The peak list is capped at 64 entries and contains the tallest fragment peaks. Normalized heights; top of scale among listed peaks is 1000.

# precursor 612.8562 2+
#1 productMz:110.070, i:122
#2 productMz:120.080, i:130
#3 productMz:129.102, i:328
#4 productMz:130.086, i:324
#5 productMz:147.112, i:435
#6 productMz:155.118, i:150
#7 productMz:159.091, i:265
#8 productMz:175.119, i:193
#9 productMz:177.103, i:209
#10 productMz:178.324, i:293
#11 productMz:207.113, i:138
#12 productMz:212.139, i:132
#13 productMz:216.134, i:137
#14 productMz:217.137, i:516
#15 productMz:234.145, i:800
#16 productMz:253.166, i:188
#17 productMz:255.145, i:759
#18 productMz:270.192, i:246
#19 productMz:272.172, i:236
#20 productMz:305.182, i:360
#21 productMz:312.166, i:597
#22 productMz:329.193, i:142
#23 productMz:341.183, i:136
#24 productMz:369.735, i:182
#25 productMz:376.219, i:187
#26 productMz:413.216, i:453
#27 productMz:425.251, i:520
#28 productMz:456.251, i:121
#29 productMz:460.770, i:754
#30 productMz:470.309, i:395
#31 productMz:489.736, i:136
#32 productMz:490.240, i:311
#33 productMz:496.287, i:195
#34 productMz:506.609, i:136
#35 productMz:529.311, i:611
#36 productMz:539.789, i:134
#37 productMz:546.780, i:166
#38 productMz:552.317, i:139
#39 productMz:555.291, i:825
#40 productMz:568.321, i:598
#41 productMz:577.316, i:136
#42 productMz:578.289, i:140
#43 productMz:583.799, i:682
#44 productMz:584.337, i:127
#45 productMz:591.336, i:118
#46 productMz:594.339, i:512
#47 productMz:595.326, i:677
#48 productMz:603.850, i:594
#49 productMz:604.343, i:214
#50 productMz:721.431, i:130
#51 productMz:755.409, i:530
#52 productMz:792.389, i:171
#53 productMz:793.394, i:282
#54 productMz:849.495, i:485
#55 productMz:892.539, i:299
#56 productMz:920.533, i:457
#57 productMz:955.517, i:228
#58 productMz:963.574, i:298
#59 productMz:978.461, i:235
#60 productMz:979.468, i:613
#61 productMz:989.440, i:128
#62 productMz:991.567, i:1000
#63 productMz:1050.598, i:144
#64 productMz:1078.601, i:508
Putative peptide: LRLSPPGQAASK
ID confidence: 99%
Modifications: none
Elemental formula: C53H93N17O16
Calculated monoisotopic mass: 1223.6986 Da
Share of listed intensity explained: 45%
Measured neutral mass: 1223.698 Da
Residues whose order the peaks leave open: L1-R2, L3-S4, P5-G7
Interpreted peaks: {"147.112": "y1+", "234.145": "y2+", "305.182": "y3+", "376.219": "y4+", "755.409": "y8+", "955.517": "y10+", "270.192": "b2+", "470.309": "b4+", "721.431": "b7+", "849.495": "b8+", "425.251": "b8++", "920.533": "b9+", "460.770": "b9++", "991.567": "b10+", "496.287": "b10++", "1078.601": "b11+", "129.102": "y1-H2O+", "130.086": "y1-NH3+", "216.134": "y2-H2O+", "253.166": "b2-NH3+", "892.539": "a9+", "963.574": "a10+", "603.850": "parent-H2O++", "604.343": "parent-NH3++"}

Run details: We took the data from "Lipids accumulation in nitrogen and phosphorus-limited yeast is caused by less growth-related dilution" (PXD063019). Species in the dataset: Yarrowia lipolytica and Rhodotorula toruloides. Conditions of this sample: strain: IFO0880; material: cells; method: label-free data-dependent acquisition, Orbitrap Fusion Lumos. The proteins had been digested by trypsin. The method of fragmentation was HCD.